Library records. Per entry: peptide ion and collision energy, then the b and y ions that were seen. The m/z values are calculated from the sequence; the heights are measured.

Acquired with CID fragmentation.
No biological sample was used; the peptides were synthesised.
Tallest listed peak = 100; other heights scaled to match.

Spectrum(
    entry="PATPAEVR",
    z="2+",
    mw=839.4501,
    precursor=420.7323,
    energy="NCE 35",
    mz_values=[169.097,175.119,270.145,274.187,286.164,336.687,403.230,474.267,567.277,571.320,672.367,743.405],
    intensity_values=[26,2,44,27,6,18,4,5,13,100,54,10],
    ion=["b2","y1","b3","y2","y5(2+)","y6(2+)","y3","y4","b6","y5","y6","y7"]
)

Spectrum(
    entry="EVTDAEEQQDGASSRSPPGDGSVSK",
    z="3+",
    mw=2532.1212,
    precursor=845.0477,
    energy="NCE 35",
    mz_values=[330.166,333.213,422.214,445.193,465.730,477.267,516.230,543.781,587.297,592.294,630.813,645.273,649.315,666.331,694.842,746.368,752.355,774.315,802.345,816.385,880.414,902.374,930.453,942.914,944.935,1009.456,1028.938,1030.432,1044.975,1057.449,1086.554,1100.965,1102.489,1145.459,1150.499,1153.012,1173.586,1194.015,1273.518,1360.550],
    intensity_values=[4,3,4,5,5,12,6,8,25,1,36,8,6,4,23,8,25,16,14,34,53,5,13,1,100,86,4,3,31,5,4,3,35,8,4,34,3,6,4,5],
    ion=["b3","y3","y9(2+)","b4","y10(2+)","y5","b5","y11(2+)","y12(2+)","y6","y13(2+)","b6","y7","y14(2+)","y15(2+)","y8","y16(2+)","b7","b15(2+)","y17(2+)","y18(2+)","b8","y10","b18(2+)","y19(2+)","y20(2+)","b20(2+)","b9","y21(2+)","b21(2+)","y11","b22(2+)","y22(2+)","b10","b23(2+)","y23(2+)","y12","b24(2+)","b12","b13"]
)

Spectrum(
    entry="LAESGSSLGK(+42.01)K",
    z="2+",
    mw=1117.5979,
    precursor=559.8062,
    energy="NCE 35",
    mz_values=[185.128,287.682,314.171,317.218,331.198,359.708,374.240,401.203,403.224,458.225,467.746,486.753,487.324,503.264,545.257,574.356,632.289,661.388,718.409,745.373,802.394,805.441,934.484,972.500,1005.521],
    intensity_values=[20,2,25,8,1,8,33,21,1,25,56,2,16,20,8,24,3,21,68,7,5,100,56,27,9],
    ion=["b2","y5(2+)","b3","y2","y6(2+)","y7(2+)","y3","b4","y8(2+)","b5","y9(2+)","b10(2+)","y4","y10(2+)","b6","y5","b7","y6","y7","b8","b9","y8","y9","b10","y10"]
)

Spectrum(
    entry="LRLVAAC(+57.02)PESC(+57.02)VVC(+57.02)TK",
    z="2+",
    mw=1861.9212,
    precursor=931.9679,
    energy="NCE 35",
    mz_values=[270.192,383.277,408.191,441.255,482.345,505.776,507.260,540.247,549.292,553.382,606.328,620.262,624.419,629.308,655.781,678.842,728.376,740.833,766.359,784.450,797.375,808.391,853.391,858.915,875.426,881.503,982.433,1010.545,1079.486,1097.577,1239.517,1257.608,1310.554,1356.676,1381.591,1455.745,1480.659,1593.743,1615.775,1716.823],
    intensity_values=[3,2,33,1,10,2,23,2,3,13,8,4,23,5,2,4,6,3,11,51,2,3,31,6,6,4,7,37,55,10,23,13,15,45,19,100,5,10,19,8],
    ion=["b2","b3","y3","b8(2+)","b4","b9(2+)","y4","y9(2+)","b10(2+)","b5","y5","y10(2+)","b6","b11(2+)","y11(2+)","b12(2+)","b13(2+)","y13(2+)","y6","b7","y14(2+)","b14(2+)","y7","b15(2+)","y15(2+)","b8","y8","b9","y9","b10","y10","b11","y11","b12","y12","b13","y13","y14","b14","b15"]
)